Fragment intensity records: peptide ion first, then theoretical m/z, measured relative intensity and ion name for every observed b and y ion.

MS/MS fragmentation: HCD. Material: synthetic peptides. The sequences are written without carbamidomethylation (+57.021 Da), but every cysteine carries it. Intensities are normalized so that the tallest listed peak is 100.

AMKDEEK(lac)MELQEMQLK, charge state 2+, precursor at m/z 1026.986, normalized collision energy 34
m/z 147.113 RelativeIntensity 46 id y(1)
m/z 203.085 RelativeIntensity 10 id b(2)
m/z 260.197 RelativeIntensity 59 id y(2)
m/z 331.180 RelativeIntensity 13 id b(3)
m/z 388.255 RelativeIntensity 31 id y(3)
m/z 446.207 RelativeIntensity 61 id b(4)
m/z 519.296 RelativeIntensity 74 id y(4)
m/z 575.249 RelativeIntensity 34 id b(5)
m/z 582.749 RelativeIntensity 10 id b(9)++
m/z 648.339 RelativeIntensity 54 id y(5)
m/z 703.321 RelativeIntensity 11 id b(11)++
m/z 704.292 RelativeIntensity 22 id b(6)
m/z 767.842 RelativeIntensity 8 id b(12)++
m/z 776.397 RelativeIntensity 65 id y(6)
m/z 833.362 RelativeIntensity 27 id b(13)++
m/z 889.481 RelativeIntensity 35 id y(7)
m/z 904.408 RelativeIntensity 34 id b(7)
m/z 925.947 RelativeIntensity 47 id y(14)++
m/z 991.468 RelativeIntensity 9 id y(15)++
m/z 1018.524 RelativeIntensity 70 id y(8)
m/z 1035.448 RelativeIntensity 31 id b(8)
m/z 1149.564 RelativeIntensity 100 id y(9)
m/z 1164.491 RelativeIntensity 44 id b(9)
m/z 1277.575 RelativeIntensity 31 id b(10)
m/z 1349.680 RelativeIntensity 50 id y(10)
m/z 1405.634 RelativeIntensity 8 id b(11)
m/z 1478.723 RelativeIntensity 34 id y(11)
m/z 1534.676 RelativeIntensity 10 id b(12)
m/z 1607.766 RelativeIntensity 22 id y(12)
m/z 1722.792 RelativeIntensity 36 id y(13)

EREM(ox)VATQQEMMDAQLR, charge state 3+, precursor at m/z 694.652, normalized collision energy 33
m/z 175.119 RelativeIntensity 48 id y(1)
m/z 288.203 RelativeIntensity 25 id y(2)
m/z 331.152 RelativeIntensity 8 id b(5)++
m/z 366.671 RelativeIntensity 8 id b(6)++
m/z 367.187 RelativeIntensity 5 id y(6)++
m/z 416.262 RelativeIntensity 17 id y(3)
m/z 417.195 RelativeIntensity 10 id b(7)++
m/z 487.299 RelativeIntensity 72 id y(4)
m/z 562.229 RelativeIntensity 17 id b(4)
m/z 602.326 RelativeIntensity 81 id y(5)
m/z 609.775 RelativeIntensity 6 id b(10)++
m/z 661.297 RelativeIntensity 39 id b(5)
m/z 732.334 RelativeIntensity 57 id b(6)
m/z 733.366 RelativeIntensity 97 id y(6)
m/z 833.382 RelativeIntensity 28 id b(7)
m/z 834.381 RelativeIntensity 9 id y(14)++
m/z 864.407 RelativeIntensity 100 id y(7)
m/z 961.441 RelativeIntensity 39 id b(8)
m/z 993.449 RelativeIntensity 68 id y(8)
m/z 1089.499 RelativeIntensity 8 id b(9)
m/z 1121.508 RelativeIntensity 29 id y(9)
m/z 1218.542 RelativeIntensity 10 id b(10)

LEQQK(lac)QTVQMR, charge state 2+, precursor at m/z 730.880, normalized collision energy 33
m/z 175.119 RelativeIntensity 47 id y(1)
m/z 243.134 RelativeIntensity 36 id b(2)
m/z 306.159 RelativeIntensity 26 id y(2)
m/z 371.193 RelativeIntensity 17 id b(3)
m/z 434.218 RelativeIntensity 60 id y(3)
m/z 481.758 RelativeIntensity 4 id y(7)++
m/z 499.251 RelativeIntensity 11 id b(4)
m/z 533.286 RelativeIntensity 29 id y(4)
m/z 545.787 RelativeIntensity 3 id y(8)++
m/z 634.334 RelativeIntensity 67 id y(5)
m/z 699.367 RelativeIntensity 8 id b(5)
m/z 762.393 RelativeIntensity 100 id y(6)
m/z 962.509 RelativeIntensity 89 id y(7)
m/z 1090.567 RelativeIntensity 67 id y(8)
m/z 1218.626 RelativeIntensity 38 id y(9)
m/z 1347.669 RelativeIntensity 5 id y(10)

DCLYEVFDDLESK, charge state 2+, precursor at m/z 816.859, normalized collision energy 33
m/z 147.113 RelativeIntensity 9 id y(1)
m/z 234.145 RelativeIntensity 19 id y(2)
m/z 276.065 RelativeIntensity 100 id b(2)
m/z 363.187 RelativeIntensity 12 id y(3)
m/z 389.149 RelativeIntensity 34 id b(3)
m/z 476.271 RelativeIntensity 21 id y(4)
m/z 552.212 RelativeIntensity 6 id b(4)
m/z 591.298 RelativeIntensity 16 id y(5)
m/z 681.255 RelativeIntensity 4 id b(5)
m/z 706.325 RelativeIntensity 19 id y(6)
m/z 853.394 RelativeIntensity 46 id y(7)
m/z 952.462 RelativeIntensity 35 id y(8)
m/z 1081.505 RelativeIntensity 38 id y(9)
m/z 1244.568 RelativeIntensity 45 id y(10)
m/z 1357.652 RelativeIntensity 13 id y(11)

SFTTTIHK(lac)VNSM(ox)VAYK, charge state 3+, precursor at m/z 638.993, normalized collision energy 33
m/z 147.113 RelativeIntensity 68 id y(1)
m/z 235.108 RelativeIntensity 100 id b(2)
m/z 310.176 RelativeIntensity 79 id y(2)
m/z 336.155 RelativeIntensity 16 id b(3)
m/z 381.213 RelativeIntensity 53 id y(3)
m/z 480.282 RelativeIntensity 21 id y(4)
m/z 601.314 RelativeIntensity 29 id b(10)++
m/z 627.317 RelativeIntensity 12 id y(5)
m/z 632.821 RelativeIntensity 72 id y(10)++
m/z 689.363 RelativeIntensity 11 id y(11)++
m/z 714.349 RelativeIntensity 20 id y(6)
m/z 739.887 RelativeIntensity 17 id y(12)++
m/z 788.394 RelativeIntensity 4 id b(7)
m/z 790.411 RelativeIntensity 39 id y(13)++
m/z 828.392 RelativeIntensity 53 id y(7)
m/z 840.935 RelativeIntensity 81 id y(14)++
m/z 914.469 RelativeIntensity 9 id y(15)++
m/z 927.460 RelativeIntensity 52 id y(8)
m/z 988.510 RelativeIntensity 6 id b(8)
m/z 1127.577 RelativeIntensity 47 id y(9)
m/z 1201.621 RelativeIntensity 25 id b(10)
m/z 1264.635 RelativeIntensity 35 id y(10)

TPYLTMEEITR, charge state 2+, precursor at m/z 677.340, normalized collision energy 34
m/z 175.119 RelativeIntensity 21 id y(1)
m/z 199.108 RelativeIntensity 21 id b(2)
m/z 276.167 RelativeIntensity 2 id y(2)
m/z 362.171 RelativeIntensity 26 id b(3)
m/z 389.251 RelativeIntensity 7 id y(3)
m/z 440.216 RelativeIntensity 1 id y(7)++
m/z 475.255 RelativeIntensity 8 id b(4)
m/z 518.293 RelativeIntensity 10 id y(4)
m/z 626.816 RelativeIntensity 7 id y(10)++
m/z 647.336 RelativeIntensity 16 id y(5)
m/z 778.376 RelativeIntensity 30 id y(6)
m/z 836.386 RelativeIntensity 1 id b(7)
m/z 879.424 RelativeIntensity 100 id y(7)
m/z 992.508 RelativeIntensity 66 id y(8)
m/z 1155.571 RelativeIntensity 53 id y(9)
m/z 1252.624 RelativeIntensity 3 id y(10)

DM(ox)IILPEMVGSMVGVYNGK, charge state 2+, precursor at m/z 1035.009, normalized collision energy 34
m/z 147.113 RelativeIntensity 27 id y(1)
m/z 204.134 RelativeIntensity 13 id y(2)
m/z 263.070 RelativeIntensity 100 id b(2)
m/z 318.177 RelativeIntensity 17 id y(3)
m/z 376.154 RelativeIntensity 98 id b(3)
m/z 481.241 RelativeIntensity 15 id y(4)
m/z 489.238 RelativeIntensity 24 id b(4)
m/z 637.330 RelativeIntensity 29 id y(6)
m/z 736.399 RelativeIntensity 16 id y(7)
m/z 867.439 RelativeIntensity 8 id y(8)
m/z 1011.493 RelativeIntensity 9 id y(10)
m/z 1467.697 RelativeIntensity 22 id y(14)

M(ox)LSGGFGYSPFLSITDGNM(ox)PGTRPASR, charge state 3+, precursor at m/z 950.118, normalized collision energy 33
m/z 175.119 RelativeIntensity 42 id y(1)
m/z 261.127 RelativeIntensity 100 id b(2)
m/z 348.159 RelativeIntensity 32 id b(3)
m/z 430.241 RelativeIntensity 33 id y(4)
m/z 580.285 RelativeIntensity 40 id y(11)++
m/z 788.381 RelativeIntensity 13 id y(15)++
m/z 841.464 RelativeIntensity 17 id y(8)
m/z 844.923 RelativeIntensity 17 id y(16)++
m/z 966.983 RelativeIntensity 43 id y(18)++
m/z 1010.499 RelativeIntensity 52 id y(19)++
m/z 1120.542 RelativeIntensity 82 id y(21)++
m/z 1159.564 RelativeIntensity 34 id y(11)
m/z 1194.076 RelativeIntensity 15 id y(22)++
m/z 1222.587 RelativeIntensity 23 id y(23)++
m/z 1251.098 RelativeIntensity 37 id y(24)++
m/z 1294.614 RelativeIntensity 57 id y(25)++

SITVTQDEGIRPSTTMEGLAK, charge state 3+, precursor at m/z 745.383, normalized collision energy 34
m/z 147.113 RelativeIntensity 62 id y(1)
m/z 201.123 RelativeIntensity 100 id b(2)
m/z 218.150 RelativeIntensity 41 id y(2)
m/z 302.171 RelativeIntensity 46 id b(3)
m/z 331.234 RelativeIntensity 7 id y(3)
m/z 388.255 RelativeIntensity 29 id y(4)
m/z 517.298 RelativeIntensity 8 id y(5)
m/z 595.814 RelativeIntensity 7 id y(11)++
m/z 680.866 RelativeIntensity 7 id y(13)++
m/z 745.388 RelativeIntensity 45 id y(14)++
m/z 802.901 RelativeIntensity 21 id y(15)++
m/z 866.930 RelativeIntensity 9 id y(16)++
m/z 917.454 RelativeIntensity 94 id y(17)++
m/z 966.988 RelativeIntensity 24 id y(18)++
m/z 1008.999 RelativeIntensity 7 id b(19)++
m/z 1017.512 RelativeIntensity 51 id y(19)++
m/z 1034.519 RelativeIntensity 10 id y(10)
m/z 1360.725 RelativeIntensity 6 id y(13)

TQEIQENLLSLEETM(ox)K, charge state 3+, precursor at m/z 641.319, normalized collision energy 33
m/z 147.113 RelativeIntensity 13 id y(1)
m/z 230.114 RelativeIntensity 33 id b(2)
m/z 294.148 RelativeIntensity 19 id y(2)
m/z 359.156 RelativeIntensity 37 id b(3)
m/z 395.196 RelativeIntensity 26 id y(3)
m/z 472.240 RelativeIntensity 21 id b(4)
m/z 524.238 RelativeIntensity 17 id y(4)
m/z 600.299 RelativeIntensity 20 id b(5)
m/z 653.281 RelativeIntensity 36 id y(5)
m/z 729.341 RelativeIntensity 18 id b(6)
m/z 766.365 RelativeIntensity 23 id y(6)
m/z 843.384 RelativeIntensity 29 id b(7)
m/z 853.397 RelativeIntensity 100 id y(7)
m/z 956.468 RelativeIntensity 31 id b(8)
m/z 966.481 RelativeIntensity 27 id y(8)
m/z 1079.565 RelativeIntensity 4 id y(9)
m/z 1193.608 RelativeIntensity 2 id y(10)

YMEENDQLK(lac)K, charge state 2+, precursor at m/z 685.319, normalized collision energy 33
m/z 147.113 RelativeIntensity 29 id y(1)
m/z 295.111 RelativeIntensity 34 id b(2)
m/z 347.229 RelativeIntensity 57 id y(2)
m/z 424.154 RelativeIntensity 9 id b(3)
m/z 460.313 RelativeIntensity 24 id y(3)
m/z 588.372 RelativeIntensity 11 id y(4)
m/z 603.787 RelativeIntensity 3 id y(9)++
m/z 703.398 RelativeIntensity 14 id y(5)
m/z 817.441 RelativeIntensity 34 id y(6)
m/z 946.484 RelativeIntensity 36 id y(7)
m/z 1075.527 RelativeIntensity 100 id y(8)
m/z 1206.567 RelativeIntensity 24 id y(9)

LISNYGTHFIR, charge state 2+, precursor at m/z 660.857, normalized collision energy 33
m/z 175.119 RelativeIntensity 24 id y(1)
m/z 227.175 RelativeIntensity 17 id b(2)
m/z 288.203 RelativeIntensity 9 id y(2)
m/z 314.207 RelativeIntensity 5 id b(3)
m/z 435.271 RelativeIntensity 11 id y(3)
m/z 447.235 RelativeIntensity 4 id y(7)++
m/z 504.257 RelativeIntensity 2 id y(8)++
m/z 517.259 RelativeIntensity 67 id b(9)++
m/z 547.773 RelativeIntensity 16 id y(9)++
m/z 572.330 RelativeIntensity 13 id y(4)
m/z 604.315 RelativeIntensity 3 id y(10)++
m/z 673.378 RelativeIntensity 8 id y(5)
m/z 730.399 RelativeIntensity 46 id y(6)
m/z 893.463 RelativeIntensity 28 id y(7)
m/z 1007.506 RelativeIntensity 19 id y(8)
m/z 1033.510 RelativeIntensity 11 id b(9)
m/z 1094.538 RelativeIntensity 100 id y(9)
m/z 1207.622 RelativeIntensity 5 id y(10)